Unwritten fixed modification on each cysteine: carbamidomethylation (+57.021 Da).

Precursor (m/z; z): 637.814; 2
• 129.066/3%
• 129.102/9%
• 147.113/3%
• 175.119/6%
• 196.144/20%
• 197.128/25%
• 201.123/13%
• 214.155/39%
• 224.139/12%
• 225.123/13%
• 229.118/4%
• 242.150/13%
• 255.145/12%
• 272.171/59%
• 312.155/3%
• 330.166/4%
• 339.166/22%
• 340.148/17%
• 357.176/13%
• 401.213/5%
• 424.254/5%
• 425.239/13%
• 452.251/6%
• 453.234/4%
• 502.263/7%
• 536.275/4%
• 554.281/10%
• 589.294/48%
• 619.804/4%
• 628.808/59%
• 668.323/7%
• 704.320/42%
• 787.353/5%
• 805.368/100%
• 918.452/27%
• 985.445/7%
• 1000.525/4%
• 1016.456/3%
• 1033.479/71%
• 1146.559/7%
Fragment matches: 175.119: y1+; 201.123: LD-CO internal; 214.155: a2+; 224.139: b2-H2O+; 225.123: b2-NH3+; 229.118: LD internal; 242.150: b2+; 255.145: y2-NH3+; 272.171: y2+; 312.155: DIT-H2O internal; 330.166: DIT internal; 339.166: b3-H2O+; 340.148: b3-NH3+; 357.176: b3+; 401.213: y3+; 452.251: b4-H2O+; 453.234: b4-NH3+; 502.263: y4+; 554.281: b5-NH3+; 589.294: y5+; 628.808: p-H2O++; 668.323: b6-H2O+; 704.320: y6+; 787.353: y7-H2O+; 805.368: y7+; 918.452: y8+; 985.445: b9-H2O+; 1016.456: y9-NH3+; 1033.479: y9+; 1146.559: y10+
Sequences that fit:
1. QLDITDSTEPR (0.99)
PTMs: none
Formula: C52H87N15O22
Theoretical neutral mass: 1273.6150 Da
Matched intensity: 88%
Bond coverage: 10 of 10
Neutral mass: 1273.613 Da
Order not fixed by the main ion series: none

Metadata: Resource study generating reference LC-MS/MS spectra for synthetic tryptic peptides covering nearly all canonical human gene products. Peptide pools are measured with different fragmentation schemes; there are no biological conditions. Sample conditions: run type: standard. The spectra were recorded with HCD fragmentation. The sample consists of synthetic peptides.